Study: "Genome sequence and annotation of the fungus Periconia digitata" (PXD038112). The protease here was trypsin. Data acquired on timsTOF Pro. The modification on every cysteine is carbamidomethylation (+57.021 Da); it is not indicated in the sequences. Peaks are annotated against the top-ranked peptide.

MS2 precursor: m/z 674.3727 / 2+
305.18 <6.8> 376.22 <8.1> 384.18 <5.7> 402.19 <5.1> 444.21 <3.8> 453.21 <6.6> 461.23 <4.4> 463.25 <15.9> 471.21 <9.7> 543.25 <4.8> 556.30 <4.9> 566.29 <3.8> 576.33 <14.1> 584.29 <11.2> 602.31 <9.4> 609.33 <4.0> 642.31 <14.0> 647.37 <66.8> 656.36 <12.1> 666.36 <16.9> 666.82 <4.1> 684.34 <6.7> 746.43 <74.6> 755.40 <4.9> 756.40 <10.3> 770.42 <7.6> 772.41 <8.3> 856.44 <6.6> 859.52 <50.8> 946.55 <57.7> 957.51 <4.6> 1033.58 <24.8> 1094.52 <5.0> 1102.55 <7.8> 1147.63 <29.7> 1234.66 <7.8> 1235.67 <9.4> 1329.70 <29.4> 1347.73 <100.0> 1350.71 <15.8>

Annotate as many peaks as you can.
y3 +GTK = 305.18, y4 +A = 376.22, y5 +S = 463.25, y6 +I = 576.33, y7 +A = 647.37, y8 +V = 746.43, y9 +L = 859.52, y10 +S = 946.55, y11 +S = 1033.58, y12 +N = 1147.63, y13 +S = 1234.66, b4 = 402.19, b6 +SL = 602.31, b8 +VA = 772.41, b4-H2O = 384.18, b5-H2O = 471.21, b6-H2O = 584.29, b7-NH3 = 684.34, prec = 1347.73, y13 isotope = 1235.67

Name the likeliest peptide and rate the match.
LSNSSLVAISAGTK [99%]

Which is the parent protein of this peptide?
Probable electron transfer flavoprotein subunit alpha (PDIGIT_LOCUS7168, A0A9W4XJD6), residues 48 to 61.